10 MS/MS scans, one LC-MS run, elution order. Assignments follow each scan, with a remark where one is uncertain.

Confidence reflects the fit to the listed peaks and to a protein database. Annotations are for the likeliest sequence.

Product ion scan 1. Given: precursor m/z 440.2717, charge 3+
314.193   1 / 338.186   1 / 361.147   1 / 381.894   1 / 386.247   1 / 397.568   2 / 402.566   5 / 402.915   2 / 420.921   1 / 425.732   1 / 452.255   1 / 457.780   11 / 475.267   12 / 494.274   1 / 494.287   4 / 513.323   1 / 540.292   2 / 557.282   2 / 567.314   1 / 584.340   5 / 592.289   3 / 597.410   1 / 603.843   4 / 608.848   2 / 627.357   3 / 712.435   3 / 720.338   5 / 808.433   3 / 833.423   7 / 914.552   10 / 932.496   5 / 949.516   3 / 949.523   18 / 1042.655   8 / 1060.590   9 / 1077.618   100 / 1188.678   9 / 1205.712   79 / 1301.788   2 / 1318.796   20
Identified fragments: 338.186 y2; 494.287 y3; 425.732 y6++; 949.523 y7; 475.267 y7++; 1077.618 y8; 1205.712 y9; 592.289 y4-NH3; 720.338 y5-NH3; 833.423 y6-NH3; 932.496 y7-NH3; 1060.590 y8-NH3; 1188.678 y9-NH3; 1318.796 prec
Candidates, best first:
1) IKKVLQDRRY [firm]

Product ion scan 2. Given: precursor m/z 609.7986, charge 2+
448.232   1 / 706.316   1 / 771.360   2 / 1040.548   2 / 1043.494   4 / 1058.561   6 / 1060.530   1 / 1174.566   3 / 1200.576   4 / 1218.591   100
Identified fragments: 448.232 y3; 706.316 y5; 771.360 b7; 1040.548 b9; 1043.494 y8-NH3; 1218.591 prec
Candidates, best first:
1) GTPTREEIRC(cam) [good]

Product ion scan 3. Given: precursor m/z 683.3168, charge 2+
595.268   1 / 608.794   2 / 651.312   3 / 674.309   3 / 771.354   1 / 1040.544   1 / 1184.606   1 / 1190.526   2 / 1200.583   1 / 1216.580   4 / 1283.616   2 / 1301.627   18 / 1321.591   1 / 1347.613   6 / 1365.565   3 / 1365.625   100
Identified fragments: 595.268 y4; 771.354 b7; 1040.544 b9; 1200.583 b10; 1190.526 y9-NH3; 674.309 prec-H2O++; 1365.625 prec
Candidates, best first:
1) GTPTREEIRC(cam)M(ox) [good]

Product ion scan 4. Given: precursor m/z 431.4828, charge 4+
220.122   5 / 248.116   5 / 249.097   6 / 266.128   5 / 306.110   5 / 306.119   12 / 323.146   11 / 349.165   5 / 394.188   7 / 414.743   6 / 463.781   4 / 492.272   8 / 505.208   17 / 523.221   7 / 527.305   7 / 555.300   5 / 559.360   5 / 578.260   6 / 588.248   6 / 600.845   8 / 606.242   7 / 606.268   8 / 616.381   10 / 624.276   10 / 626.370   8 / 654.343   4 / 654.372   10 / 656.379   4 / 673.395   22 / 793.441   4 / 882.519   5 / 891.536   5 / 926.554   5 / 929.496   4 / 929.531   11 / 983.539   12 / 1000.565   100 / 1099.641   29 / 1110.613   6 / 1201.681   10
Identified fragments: 559.360 y5; 616.381 y6; 673.395 y7; 1000.565 y10; 1099.641 y11; 600.845 y12++; 266.128 b2; 323.146 b3; 394.188 b4; 523.221 b5; 624.276 b6; 656.379 y7-NH3; 983.539 y10-NH3; 492.272 y10-NH3++; 248.116 b2-H2O; 249.097 b2-NH3; 306.119 b3-NH3; 505.208 b5-H2O; 606.268 b6-H2O
Candidates, best first:
1) QHGAETVGNRGGLVRTA [firm]

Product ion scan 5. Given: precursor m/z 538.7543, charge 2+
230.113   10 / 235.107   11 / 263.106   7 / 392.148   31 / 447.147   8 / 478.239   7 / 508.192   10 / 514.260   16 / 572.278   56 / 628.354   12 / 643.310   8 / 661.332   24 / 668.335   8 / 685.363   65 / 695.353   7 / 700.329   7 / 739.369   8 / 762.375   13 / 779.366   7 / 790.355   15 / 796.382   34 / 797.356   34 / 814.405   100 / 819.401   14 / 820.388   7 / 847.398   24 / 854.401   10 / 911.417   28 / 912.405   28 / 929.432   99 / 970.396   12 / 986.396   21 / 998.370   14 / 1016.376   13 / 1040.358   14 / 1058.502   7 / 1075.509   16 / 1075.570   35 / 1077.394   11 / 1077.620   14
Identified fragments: 572.278 y5; 685.363 y6; 814.405 y7; 929.432 y8; 263.106 b2; 392.148 b3; 661.332 b5; 668.335 y6-NH3; 911.417 y8-H2O; 912.405 y8-NH3; 235.107 a2; 514.260 internal-DELR
Candidates, best first:
1) FDELRDPNA [firm]

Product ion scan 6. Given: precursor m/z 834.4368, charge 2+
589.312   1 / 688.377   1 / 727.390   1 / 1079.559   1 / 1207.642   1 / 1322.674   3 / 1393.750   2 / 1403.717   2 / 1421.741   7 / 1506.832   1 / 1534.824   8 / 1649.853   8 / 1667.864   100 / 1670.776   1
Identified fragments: 589.312 y5; 1079.559 b11; 1207.642 b12; 1322.674 b13; 1421.741 b14; 1534.824 b15; 1403.717 b14-H2O; 1393.750 a14; 1506.832 a15; 1667.864 prec
Candidates, best first:
1) ESVGKGAVHDVKDVLD [good]

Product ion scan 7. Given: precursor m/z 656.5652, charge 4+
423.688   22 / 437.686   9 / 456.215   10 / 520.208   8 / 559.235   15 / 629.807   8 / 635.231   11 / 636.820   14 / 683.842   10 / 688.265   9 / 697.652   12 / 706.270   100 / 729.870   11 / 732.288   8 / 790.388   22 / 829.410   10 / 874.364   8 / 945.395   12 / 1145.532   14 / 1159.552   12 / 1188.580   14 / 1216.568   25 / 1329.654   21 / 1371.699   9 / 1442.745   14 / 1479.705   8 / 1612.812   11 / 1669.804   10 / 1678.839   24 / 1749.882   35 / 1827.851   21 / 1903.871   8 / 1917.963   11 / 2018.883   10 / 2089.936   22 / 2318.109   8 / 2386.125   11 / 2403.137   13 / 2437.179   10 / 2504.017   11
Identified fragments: 790.388 y15++; 1678.839 y16; 1749.882 y17; 1917.963 y19; 2437.179 y23; 559.235 b5; 706.270 b6; 874.364 b8; 437.686 b8++; 945.395 b9; 2089.936 b20; 2403.137 b23; 688.265 b6-H2O; 2386.125 b23-NH3; 520.208 internal-DKEM(ox)
Candidates, best first:
1) ADDKEM(ox)PAAVVDGHDQVTGHIISTT [good]

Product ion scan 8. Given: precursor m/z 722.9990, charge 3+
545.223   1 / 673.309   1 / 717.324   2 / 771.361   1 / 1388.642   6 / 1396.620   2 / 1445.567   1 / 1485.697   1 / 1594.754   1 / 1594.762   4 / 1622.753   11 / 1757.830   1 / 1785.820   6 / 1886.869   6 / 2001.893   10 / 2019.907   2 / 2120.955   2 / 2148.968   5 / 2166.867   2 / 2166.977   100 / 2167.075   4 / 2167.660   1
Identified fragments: 545.223 y4; 1396.620 y11; 771.361 b7; 1388.642 b12; 1485.697 b13; 1622.753 b14; 1785.820 b15; 1886.869 b16; 2001.893 b17; 1594.762 a14; 1757.830 a15; 717.324 prec-NH3+++; 2166.977 prec
Candidates, best first:
1) GTPTREEIRCMNPHYTDF [good]

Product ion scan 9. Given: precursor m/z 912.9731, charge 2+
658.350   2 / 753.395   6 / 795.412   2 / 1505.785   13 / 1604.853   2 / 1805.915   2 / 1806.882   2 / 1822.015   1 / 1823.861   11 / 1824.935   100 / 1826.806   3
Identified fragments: 1505.785 y15; 753.395 y15++; 1604.853 y16; 658.350 b6; 795.412 b7; 1824.935 prec
Candidates, best first:
1) GYVPLQHGAETVGNRGGL [tentative]

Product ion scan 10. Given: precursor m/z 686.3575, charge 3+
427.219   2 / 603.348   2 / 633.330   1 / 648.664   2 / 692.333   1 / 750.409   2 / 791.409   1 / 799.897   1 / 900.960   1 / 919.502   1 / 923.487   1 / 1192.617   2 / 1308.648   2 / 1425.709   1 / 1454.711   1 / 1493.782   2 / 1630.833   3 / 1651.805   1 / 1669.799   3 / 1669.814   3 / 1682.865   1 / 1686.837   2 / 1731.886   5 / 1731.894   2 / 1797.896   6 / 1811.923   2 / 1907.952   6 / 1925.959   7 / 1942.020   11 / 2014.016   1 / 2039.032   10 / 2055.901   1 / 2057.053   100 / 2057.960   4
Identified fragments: 603.348 y6; 750.409 y7; 1493.782 y13; 1630.833 y14; 1731.886 y15; 1942.020 y17; 427.219 b4; 692.333 b6; 791.409 b7; 919.502 b8; 1192.617 b10; 1454.711 b12; 1669.799 b15; 1797.896 b16; 1925.959 b17; 1651.805 b15-H2O; 1907.952 b17-H2O; 2057.053 prec
Candidates, best first:
1) DPLTHQVKIC(cam)DFGSAKQL [firm]

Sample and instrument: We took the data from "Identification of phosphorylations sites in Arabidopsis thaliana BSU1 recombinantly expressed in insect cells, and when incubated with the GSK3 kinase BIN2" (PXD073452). The sample originates from Arabidopsis thaliana. The study maps in vitro phosphorylation sites of the Arabidopsis phosphatase BSU1 (Kelch domain, phosphatase domain and full-length protein) expressed in baculovirus-infected insect cells. The proteins were analysed alone (control) or after incubation with the GSK3 kinase BIN2 expressed in E. coli, with ATP and MgCl2. Peptides were produced with chymotrypsin as the protease.